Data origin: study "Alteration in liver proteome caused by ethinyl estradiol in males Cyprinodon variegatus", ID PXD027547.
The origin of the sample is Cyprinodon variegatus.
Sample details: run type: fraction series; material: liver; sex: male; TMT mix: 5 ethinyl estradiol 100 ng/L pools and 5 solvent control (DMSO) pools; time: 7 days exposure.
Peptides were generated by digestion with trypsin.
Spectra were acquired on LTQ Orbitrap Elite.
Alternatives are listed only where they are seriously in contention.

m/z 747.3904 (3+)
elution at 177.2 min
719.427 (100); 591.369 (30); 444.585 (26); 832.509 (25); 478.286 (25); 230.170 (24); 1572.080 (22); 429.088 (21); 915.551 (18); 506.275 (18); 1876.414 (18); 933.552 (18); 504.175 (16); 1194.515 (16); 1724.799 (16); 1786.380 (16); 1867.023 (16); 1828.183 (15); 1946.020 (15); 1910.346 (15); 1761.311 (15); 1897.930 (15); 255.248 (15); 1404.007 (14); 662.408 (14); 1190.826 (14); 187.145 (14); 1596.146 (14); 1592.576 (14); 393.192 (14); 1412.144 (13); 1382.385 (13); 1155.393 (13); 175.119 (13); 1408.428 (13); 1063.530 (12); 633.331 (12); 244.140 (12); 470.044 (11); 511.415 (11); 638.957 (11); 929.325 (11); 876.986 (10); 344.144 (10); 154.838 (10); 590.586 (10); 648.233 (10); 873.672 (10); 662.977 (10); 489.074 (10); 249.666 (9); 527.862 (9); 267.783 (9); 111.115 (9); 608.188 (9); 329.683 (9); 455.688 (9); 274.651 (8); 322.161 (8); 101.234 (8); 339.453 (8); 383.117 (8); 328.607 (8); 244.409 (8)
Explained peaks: 719.427 [b5]; 591.369 [b3]; 832.509 [b6]; 478.286 [b2]; 230.170 [intact tag]; 915.551 [b7-18]; 506.275 [y4]; 933.552 [b7]; 504.175 [C[Carbamidomethyl]EVD internal]; 1194.515 [y10]; 662.408 [b4]; 393.192 [y3]; 175.119 [y1]; 244.140 [y2-18]; 344.144 [EVD internal]
Top candidate: [TMT6plex]-FTLAGLTIGQC[Carbamidomethyl]EVDIMSR
Est. probability: 0.99
Molecular formula: C94[13C]4H163N24[15N]O30S2
Matched intensity: 37%
Bonds covered: 10 of 17
From protein: PurE domain-containing protein (A0A3Q2CUQ0)
Location: 752-769
Species: Cyprinodon variegatus
Precursor neutral mass: 2239.149 Da